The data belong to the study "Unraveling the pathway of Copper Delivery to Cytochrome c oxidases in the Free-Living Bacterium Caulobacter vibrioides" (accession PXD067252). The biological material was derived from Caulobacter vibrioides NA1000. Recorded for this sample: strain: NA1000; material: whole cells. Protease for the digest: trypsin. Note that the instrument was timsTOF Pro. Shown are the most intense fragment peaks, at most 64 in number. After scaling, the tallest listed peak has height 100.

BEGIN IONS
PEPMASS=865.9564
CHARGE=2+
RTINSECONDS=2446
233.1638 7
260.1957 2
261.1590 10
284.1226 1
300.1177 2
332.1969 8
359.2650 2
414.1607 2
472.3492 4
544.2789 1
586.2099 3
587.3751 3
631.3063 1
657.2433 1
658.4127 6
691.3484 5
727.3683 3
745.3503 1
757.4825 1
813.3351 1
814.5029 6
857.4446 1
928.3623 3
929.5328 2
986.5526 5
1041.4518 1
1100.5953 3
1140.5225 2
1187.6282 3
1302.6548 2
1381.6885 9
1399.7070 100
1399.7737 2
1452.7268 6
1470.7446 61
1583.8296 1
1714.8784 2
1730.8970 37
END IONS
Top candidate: FIAPDSNGDGVADLVLK (99%)
Chemical formula: C77H123N19O26
Mass error: +5.5 ppm
Intensity explained: 96%
Bond coverage: 15 of 16
Protein's organism: Caulobacter vibrioides
Neutral mass: 1729.898 Da
Explained peaks: [(233.1638, "a2"), (260.1957, "y2"), (261.1590, "b2"), (284.1226, "internal APD"), (300.1177, "internal PDS"), (332.1969, "b3"), (359.2650, "y3"), (414.1607, "internal PDSN"), (472.3492, "y4"), (544.2789, "b5"), (586.2099, "internal PDSNGD"), (587.3751, "y5"), (631.3063, "b6"), (658.4127, "y6"), (691.3484, "y14-H2O(2+)"), (727.3683, "y15-NH3(2+)"), (745.3503, "b7"), (757.4825, "y7"), (814.5029, "y8"), (857.4446, "p-NH3(2+)"), (929.5328, "y9"), (986.5526, "y10"), (1100.5953, "y11"), (1187.6282, "y12"), (1302.6548, "y13"), (1381.6885, "y14-H2O"), (1399.7070, "y14"), (1452.7268, "y15-H2O"), (1470.7446, "y15"), (1583.8296, "y16"), (1730.8970, "p")]